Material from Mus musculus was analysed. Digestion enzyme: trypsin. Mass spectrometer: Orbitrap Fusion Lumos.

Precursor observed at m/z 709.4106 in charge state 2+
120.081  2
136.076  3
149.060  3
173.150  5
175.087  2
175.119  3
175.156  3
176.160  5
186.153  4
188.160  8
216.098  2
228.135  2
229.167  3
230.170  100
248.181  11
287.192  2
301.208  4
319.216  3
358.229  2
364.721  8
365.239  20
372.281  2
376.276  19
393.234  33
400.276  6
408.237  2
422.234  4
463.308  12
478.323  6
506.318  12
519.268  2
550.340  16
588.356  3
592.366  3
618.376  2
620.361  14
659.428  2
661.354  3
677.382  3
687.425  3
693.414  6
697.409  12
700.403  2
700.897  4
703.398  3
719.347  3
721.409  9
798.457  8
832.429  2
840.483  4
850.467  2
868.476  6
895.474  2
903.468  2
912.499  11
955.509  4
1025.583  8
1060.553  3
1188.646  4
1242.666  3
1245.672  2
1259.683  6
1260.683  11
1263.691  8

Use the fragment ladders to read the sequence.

Precursor neutral mass is 1416.807 Da (m/z 709.4106, charge state 2+).

y ladder, read from the C-terminal end, beginning with water plus a proton (19.018):
y1 376.276: +357.258 = K(+229.16)
y2 463.308: +87.032 = S
y3 550.340: +87.032 = S
y4 697.409: +147.069 = F
y5 798.457: +101.048 = T
y6 912.499: +114.042 = N
y7 1025.583: +113.084 = L/I
Mass difference, last y ion to MH+: 392.23 = Y with the terminal +229.16

b series, reading in from the N-terminus, initial value a proton (1.007):
b1 393.234: +392.227 = Y with the terminal +229.16
b2 506.318: +113.084 = L/I
b3 620.361: +114.043 = N
b4 721.409: +101.048 = T
b5 868.476: +147.067 = F
b6 955.509: +87.033 = S
Remaining mass between the last b ion and MH+ - H2O: 444.29 = a gap that could be K(+229.16) + S

Answer: the peptide is [TMT6plex]-YLNTFSSK[TMT6plex], with calculated mass 1416.802 Da. Telling L from I takes more than these masses.

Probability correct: 99%
Fragment ions: cleaved tag 230.170, b1 393.234, a1 365.239, y1 376.276, y3 550.340, b3 620.361, b2 506.318, y2 463.308, y4 697.409, y6 912.499, b4 721.409, y7 1025.583, y5 798.457, a4 693.414, a2 478.323, b5 868.476, a5 840.483, parent-NH3++ 700.897, b6 955.509, a3 592.366, imm(Y) 136.076, b4-H2O 703.398, int. NT 216.098, parent-H2O++ 700.403, b5-H2O 850.467, imm(F) 120.081, int. LN 228.135, y6-NH3 895.474